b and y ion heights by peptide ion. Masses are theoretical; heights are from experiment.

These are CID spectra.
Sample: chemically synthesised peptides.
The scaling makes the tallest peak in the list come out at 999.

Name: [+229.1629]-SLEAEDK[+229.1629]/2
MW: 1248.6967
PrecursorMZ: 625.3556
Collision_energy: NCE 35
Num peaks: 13
317.202 160 b1
346.195 20 y4++
376.276 999 y1
430.286 150 b2
491.303 240 y2
559.329 430 b3
620.345 70 y3
630.366 50 b4
691.382 380 y4
759.409 240 b5
820.425 180 y5
874.436 939 b6
933.509 160 y6

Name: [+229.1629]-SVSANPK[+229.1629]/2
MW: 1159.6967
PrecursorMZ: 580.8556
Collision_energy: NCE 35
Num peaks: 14
317.202 280 b1
373.224 20 y5++
376.276 260 y1
416.271 280 b2
422.758 20 y6++
473.328 999 y2
503.303 230 b3
574.340 360 b4
587.371 120 y3
658.409 110 y4
688.383 889 b5
745.441 509 y5
785.435 80 b6
844.509 240 y6

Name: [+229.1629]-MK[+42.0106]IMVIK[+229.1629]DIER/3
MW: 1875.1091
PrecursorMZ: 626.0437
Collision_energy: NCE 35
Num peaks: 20
361.211 30 b1
417.246 280 y3
501.811 10 y6++
531.316 80 b2
532.273 40 y4
551.345 20 y7++
616.865 10 y8++
644.400 80 b3
672.929 130 b7++
730.443 999 b8++
758.460 110 y10++
775.441 60 b4
786.985 100 b9++
851.506 480 b10++
874.509 60 b5
889.530 20 y5
987.593 20 b6
1002.615 20 y6
1101.683 10 y7
1232.723 10 y8

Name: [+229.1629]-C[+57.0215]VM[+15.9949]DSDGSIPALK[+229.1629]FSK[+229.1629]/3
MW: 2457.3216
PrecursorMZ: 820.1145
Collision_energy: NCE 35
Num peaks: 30
376.276 40 y1
390.201 60 b1
463.308 70 y2
484.321 50 y4++
489.269 70 b2
540.863 100 y5++
576.381 20 y6++
610.376 150 y3
624.908 999 y7++
636.305 30 b3
681.450 90 y8++
724.966 30 y9++
751.332 170 b4
753.476 939 y10++
838.364 20 b5
854.506 490 y12++
912.019 40 y13++
924.984 110 b13++
953.391 230 b6
967.634 100 y4
985.537 50 y14++
998.518 50 b14++
1010.412 40 b7
1035.071 50 y15++
1042.034 60 b15++
1080.718 70 y5
1097.444 70 b8
1151.755 260 y6
1210.528 90 b9
1248.808 250 y7

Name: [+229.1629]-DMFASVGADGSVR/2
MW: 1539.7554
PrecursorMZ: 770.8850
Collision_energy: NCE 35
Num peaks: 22
274.187 20 y2
345.197 250 b1
418.241 979 y4
476.238 170 b2
533.268 30 y5
604.305 30 y6
623.306 270 b3
661.326 180 y7
694.343 270 b4
760.395 70 y8
781.375 210 b5
847.427 190 y9
880.444 180 b6
918.464 230 y10
937.465 110 b7
1008.502 110 b8
1065.532 200 y11
1123.529 999 b9
1180.551 30 b10
1196.573 220 y12
1267.583 60 b11
1366.651 60 b12